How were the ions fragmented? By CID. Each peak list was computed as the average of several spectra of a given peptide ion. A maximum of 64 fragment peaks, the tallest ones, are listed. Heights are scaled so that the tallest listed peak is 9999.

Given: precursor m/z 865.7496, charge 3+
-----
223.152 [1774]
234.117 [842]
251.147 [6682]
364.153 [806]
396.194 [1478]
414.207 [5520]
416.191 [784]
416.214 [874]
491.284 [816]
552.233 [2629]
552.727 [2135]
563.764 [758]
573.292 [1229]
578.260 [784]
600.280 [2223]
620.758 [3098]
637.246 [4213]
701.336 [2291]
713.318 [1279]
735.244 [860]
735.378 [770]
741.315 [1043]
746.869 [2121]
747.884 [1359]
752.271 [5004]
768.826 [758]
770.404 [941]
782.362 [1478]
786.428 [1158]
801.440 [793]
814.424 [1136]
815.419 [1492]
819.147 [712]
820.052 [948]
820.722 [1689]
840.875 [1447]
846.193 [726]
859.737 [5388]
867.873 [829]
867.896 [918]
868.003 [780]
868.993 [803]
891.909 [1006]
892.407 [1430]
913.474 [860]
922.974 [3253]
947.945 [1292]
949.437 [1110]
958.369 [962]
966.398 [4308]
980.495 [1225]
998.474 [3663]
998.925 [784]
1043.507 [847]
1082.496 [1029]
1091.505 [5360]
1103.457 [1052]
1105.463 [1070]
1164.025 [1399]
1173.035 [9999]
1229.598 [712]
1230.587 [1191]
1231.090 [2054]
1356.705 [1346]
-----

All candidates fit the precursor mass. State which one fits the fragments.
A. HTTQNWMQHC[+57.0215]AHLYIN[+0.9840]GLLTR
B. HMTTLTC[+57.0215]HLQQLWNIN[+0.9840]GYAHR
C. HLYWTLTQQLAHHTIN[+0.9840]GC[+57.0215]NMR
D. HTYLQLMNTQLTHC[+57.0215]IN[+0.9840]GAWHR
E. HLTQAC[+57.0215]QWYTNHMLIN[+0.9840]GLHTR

Best fit: C
Per candidate, the matched b and y ions number 1 for A, 2 for B, 20 for C, 3 for D and 4 for E.

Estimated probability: 0.99
Assignments: a2+ at 223.152, b2+ at 251.147, b3-H2O+ at 396.194, b3+ at 414.207, y9++ at 552.233, y9++ iso1 at 552.727, b4+ at 600.280, y10++ at 620.758, y5+ at 637.246, b5+ at 701.336, y6-NH3+ at 735.244, b12++ at 746.869, y6+ at 752.271, y19+++ at 782.362, a6+ at 786.428, b6+ at 814.424, b13++ at 815.419, y20+++ at 820.052, y14++ at 840.875, prec-H2O+++ at 859.737, b15-H2O++ at 913.474, y16++ at 947.945, y8+ at 966.398, y17++ at 998.474, b8+ at 1043.507, y18-H2O++ at 1082.496, y18++ at 1091.505, y9+ at 1103.457, y19-H2O++ at 1164.025, y19++ at 1173.035, y20++ at 1229.598